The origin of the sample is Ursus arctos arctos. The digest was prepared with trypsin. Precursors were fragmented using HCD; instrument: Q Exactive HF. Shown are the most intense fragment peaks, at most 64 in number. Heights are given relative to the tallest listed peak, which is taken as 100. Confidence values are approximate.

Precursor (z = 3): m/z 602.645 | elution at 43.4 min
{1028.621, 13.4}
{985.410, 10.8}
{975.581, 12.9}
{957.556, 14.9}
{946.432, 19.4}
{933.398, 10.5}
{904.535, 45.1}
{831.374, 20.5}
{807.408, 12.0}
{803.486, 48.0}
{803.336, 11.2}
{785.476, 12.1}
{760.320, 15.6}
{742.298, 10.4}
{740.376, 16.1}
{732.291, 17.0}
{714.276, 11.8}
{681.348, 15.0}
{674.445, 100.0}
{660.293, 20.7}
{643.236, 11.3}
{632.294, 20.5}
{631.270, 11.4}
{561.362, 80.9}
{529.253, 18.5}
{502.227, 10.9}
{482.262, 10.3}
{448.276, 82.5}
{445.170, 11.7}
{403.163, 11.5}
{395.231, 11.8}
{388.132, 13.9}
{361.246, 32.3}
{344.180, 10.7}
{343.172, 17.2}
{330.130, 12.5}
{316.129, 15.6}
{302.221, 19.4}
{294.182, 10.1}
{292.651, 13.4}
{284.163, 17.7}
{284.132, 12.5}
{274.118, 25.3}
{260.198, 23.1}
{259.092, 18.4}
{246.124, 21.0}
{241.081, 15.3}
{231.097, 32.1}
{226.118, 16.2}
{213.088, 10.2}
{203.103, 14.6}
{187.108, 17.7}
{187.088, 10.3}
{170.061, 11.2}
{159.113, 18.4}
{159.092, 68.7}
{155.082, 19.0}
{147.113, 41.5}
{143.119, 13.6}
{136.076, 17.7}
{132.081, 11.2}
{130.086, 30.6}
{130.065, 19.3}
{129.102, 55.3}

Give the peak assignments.
147.113 [y(1) +K], 260.198 [y(2) +L], 361.246 [y(3) +T], 448.276 [y(4) +S], 561.362 [y(5) +L], 674.445 [y(6) +L], 803.486 [y(7) +E], 904.535 [y(8) +T], 975.581 [y(9) +A], 187.108 [b(2) +VS], 502.227 [b(4) +WE], 631.270 [b(5) +E], 760.320 [b(6) +E], 129.102 [y(1)-H2O], 130.086 [y(1)-NH3], 785.476 [y(7)-H2O], 957.556 [y(9)-H2O], 742.298 [b(6)-H2O], 159.113 [a(2)], 203.103 [internal-TE-CO], 213.088 [internal-TE-H2O], 231.097 [internal-TE], 241.081 [internal-EE-H2O], 246.124 [internal-SW-CO], 259.092 [internal-EE], 274.118 [internal-SW], 316.129 [internal-WE], 330.130 [internal-EEA], 344.180 [internal-TEL], 388.132 [internal-EEE], 403.163 [internal-SWE], 445.170 [internal-WEE], 159.092 [immonium W]

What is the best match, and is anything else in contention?
#1 VSWEEEAATELLSTLK	0.99
Likely co-fragmented peptide: ARDWMTDGISSLKDYWSTFK, charge 4, m/z 602.54; its peaks: 294.182 [y(2)], 343.172 [b(3)], 395.231 [y(3)], 482.262 [y(4)], 529.253 [b(4)], 660.293 [b(5)], 946.432 [y(7)]